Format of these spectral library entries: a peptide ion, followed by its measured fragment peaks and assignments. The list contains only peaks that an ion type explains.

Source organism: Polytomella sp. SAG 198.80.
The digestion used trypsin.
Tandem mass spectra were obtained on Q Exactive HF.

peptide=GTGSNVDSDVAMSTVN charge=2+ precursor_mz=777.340
1003.433  100 = b11
985.416  96 = b11-H2O
932.393  42 = b10
833.325  40 = b9
914.377  38 = b10-H2O
516.239  17 = b6
815.321  15 = b9-H2O
498.225  13 = b6-H2O
700.287  9 = b8-H2O
631.272  8 = b7
232.129  8 = y2
718.302  7 = b8
400.151  7 = b5-NH3
133.061  7 = y1
104.053  4 = imm M
420.210  4 = y4
551.245  4 = y5
ID confidence: confident

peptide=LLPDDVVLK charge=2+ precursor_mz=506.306
785.435  100 = y7
427.180  48 = int PDDV
688.383  42 = y6
526.248  35 = int PDDVV
393.221  31 = y7^2
328.112  24 = int PDD
199.179  22 = a2
573.357  18 = y5
639.331  12 = int PDDVVL
260.195  8 = y2
458.332  8 = y4
359.263  8 = y3
147.112  5 = y1
227.174  4 = b2
429.194  4 = int DDVV
129.102  4 = y1-H2O
330.129  3 = int DDV
314.167  3 = int DVV
130.086  2 = y1-NH3
ID confidence: confident

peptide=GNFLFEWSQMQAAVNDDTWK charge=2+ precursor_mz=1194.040
948.438  100 = y8
1679.745  81 = y14
778.333  65 = y6
877.393  55 = y7
1019.478  40 = y9
319.140  28 = b3
434.241  12 = y3
333.194  8 = y2
415.196  8 = b4-NH3
402.177  8 = int WSQ
120.081  6 = imm F
172.072  6 = b2
274.119  4 = int WS
277.116  4 = int FE
288.135  4 = int TW
159.091  3 = imm W
129.102  2 = y1-H2O
147.112  1 = y1
ID confidence: confident